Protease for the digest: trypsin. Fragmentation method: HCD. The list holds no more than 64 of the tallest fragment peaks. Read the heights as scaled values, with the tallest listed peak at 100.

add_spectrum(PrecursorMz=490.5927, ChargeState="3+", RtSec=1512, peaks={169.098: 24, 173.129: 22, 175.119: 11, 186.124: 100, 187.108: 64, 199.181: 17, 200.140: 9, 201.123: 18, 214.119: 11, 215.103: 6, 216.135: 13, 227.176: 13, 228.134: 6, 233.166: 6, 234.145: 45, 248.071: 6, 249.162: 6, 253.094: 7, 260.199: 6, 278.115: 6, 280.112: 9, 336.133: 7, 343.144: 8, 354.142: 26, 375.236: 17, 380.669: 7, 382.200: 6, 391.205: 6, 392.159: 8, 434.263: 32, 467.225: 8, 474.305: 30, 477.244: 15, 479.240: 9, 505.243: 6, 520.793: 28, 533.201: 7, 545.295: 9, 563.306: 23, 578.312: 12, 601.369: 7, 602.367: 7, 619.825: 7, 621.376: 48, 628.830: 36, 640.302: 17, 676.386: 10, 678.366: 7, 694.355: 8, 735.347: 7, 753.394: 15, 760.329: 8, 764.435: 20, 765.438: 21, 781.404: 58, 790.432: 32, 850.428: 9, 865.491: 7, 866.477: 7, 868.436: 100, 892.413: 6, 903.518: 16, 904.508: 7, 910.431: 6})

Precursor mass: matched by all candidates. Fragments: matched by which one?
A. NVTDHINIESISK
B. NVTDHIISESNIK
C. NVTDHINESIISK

Candidate A.

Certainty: firm
Ions assigned: 186.12: a2; 214.12: b2; 216.14: y2-H2O; 234.15: y2; 336.13: internal TDH-H2O; 354.14: internal TDH; 434.26: y4; 467.23: internal TDHI; 520.79: y9++; 545.30: y5-H2O; 563.31: y5; 578.31: y10++; 619.83: y11-H2O++; 628.83: y11++; 676.39: y6; 678.37: y12++; 790.43: y7; 903.52: y8
Further peaks fit a co-eluting peptide: ISC[Carbamidomethyl]FVTVR (2+, m/z 491.26): 175.12: y1; 201.12: b2; 375.24: y3; 474.31: y4; 621.38: y5; 781.40: y6; 868.44: y7